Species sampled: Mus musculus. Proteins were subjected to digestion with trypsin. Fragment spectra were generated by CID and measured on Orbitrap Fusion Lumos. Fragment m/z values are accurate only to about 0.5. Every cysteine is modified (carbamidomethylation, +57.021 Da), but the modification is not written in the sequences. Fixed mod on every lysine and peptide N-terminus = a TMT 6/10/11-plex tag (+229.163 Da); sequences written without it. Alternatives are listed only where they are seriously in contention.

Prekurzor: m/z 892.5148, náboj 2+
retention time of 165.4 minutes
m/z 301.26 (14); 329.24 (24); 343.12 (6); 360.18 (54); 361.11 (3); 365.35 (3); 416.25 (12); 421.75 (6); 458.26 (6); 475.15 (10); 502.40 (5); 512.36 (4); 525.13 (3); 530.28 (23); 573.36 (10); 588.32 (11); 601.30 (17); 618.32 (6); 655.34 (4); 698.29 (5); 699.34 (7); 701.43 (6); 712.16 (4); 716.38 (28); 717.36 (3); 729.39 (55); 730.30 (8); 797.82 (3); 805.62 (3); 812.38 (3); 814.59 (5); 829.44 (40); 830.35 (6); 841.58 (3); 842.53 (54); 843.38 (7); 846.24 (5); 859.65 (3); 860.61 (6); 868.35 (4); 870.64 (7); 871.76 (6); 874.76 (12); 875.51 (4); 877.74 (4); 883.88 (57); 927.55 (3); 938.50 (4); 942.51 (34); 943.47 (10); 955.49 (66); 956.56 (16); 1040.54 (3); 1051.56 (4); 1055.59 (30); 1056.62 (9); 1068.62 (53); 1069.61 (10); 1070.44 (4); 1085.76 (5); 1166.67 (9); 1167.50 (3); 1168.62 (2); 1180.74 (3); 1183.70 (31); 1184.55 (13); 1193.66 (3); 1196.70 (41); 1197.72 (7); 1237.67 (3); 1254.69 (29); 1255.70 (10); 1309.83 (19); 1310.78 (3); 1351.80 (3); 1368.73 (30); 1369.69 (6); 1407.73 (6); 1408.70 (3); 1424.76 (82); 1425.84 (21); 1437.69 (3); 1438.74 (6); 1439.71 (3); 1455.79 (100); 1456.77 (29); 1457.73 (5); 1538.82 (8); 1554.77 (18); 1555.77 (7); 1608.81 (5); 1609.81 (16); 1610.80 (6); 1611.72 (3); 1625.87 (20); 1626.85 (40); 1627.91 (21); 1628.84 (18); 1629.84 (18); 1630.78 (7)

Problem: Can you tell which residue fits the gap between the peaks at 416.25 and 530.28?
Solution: Taking the difference yields 114.03, in agreement with asparagine (N), residue mass 114.04.

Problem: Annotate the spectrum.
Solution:
- y3 +NAR, 360.18
- y4 +D, 475.15
- y5 +I, 588.32
- y6 +Q, 716.38
- y7 +L, 829.44
- y8 +L, 942.51
- y9 +L, 1055.59
- y10 +Q, 1183.70
- y11 +A, 1254.69
- y12 +N, 1368.73
- y13 +S, 1455.79
- b1 +V, 329.24
- b2 +S, 416.25
- b3 +N, 530.28
- b4 +A, 601.30
- b5 +Q, 729.39
- b6 +L, 842.53
- b7 +L, 955.49
- b8 +L, 1068.62
- b9 +Q, 1196.70
- b10 +I, 1309.83
- b11 +D, 1424.76
- b12 +N, 1538.82
- b13 +A, 1609.81
- y3-NH3, 343.12
- y4-NH3, 458.26
- y6-H2O, 698.29
- y6-NH3, 699.34
- y7-NH3, 812.38
- y10-NH3, 1166.67
- y11-NH3, 1237.67
- y12-NH3, 1351.80
- y13-H2O, 1437.69
- y13-NH3, 1438.74
- b3-H2O, 512.36
- b7-NH3, 938.50
- b8-NH3, 1051.56
- b11-NH3, 1407.73
- a1, 301.26
- a3, 502.40
- a4, 573.36
- a5, 701.43
- a6, 814.59
- a7, 927.55
- prec-H2O(2+), 883.88
- y3+i, 361.11
- y6+i, 717.36
- b5+i, 730.30
- y7+i, 830.35
- b6+i, 843.38
- y8+i, 943.47
- b7+i, 956.56
- y9+i, 1056.62
- b8+i, 1069.61
- y10-NH3+i, 1167.50
- y10+i, 1184.55
- b9+i, 1197.72
- y11+i, 1255.70
- b10+i, 1310.78
- y12+i, 1369.69
- b11-NH3+i, 1408.70
- b11+i, 1425.84
- y13-NH3+i, 1439.71
- y13+i, 1456.77
- b13+i, 1610.80

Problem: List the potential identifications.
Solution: VSNAQLLLQIDNAR
Reliability: high, 99%

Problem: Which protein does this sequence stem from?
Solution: Keratin, type I cytoskeletal 12 (Krt12, Q64291), residues 188 to 201.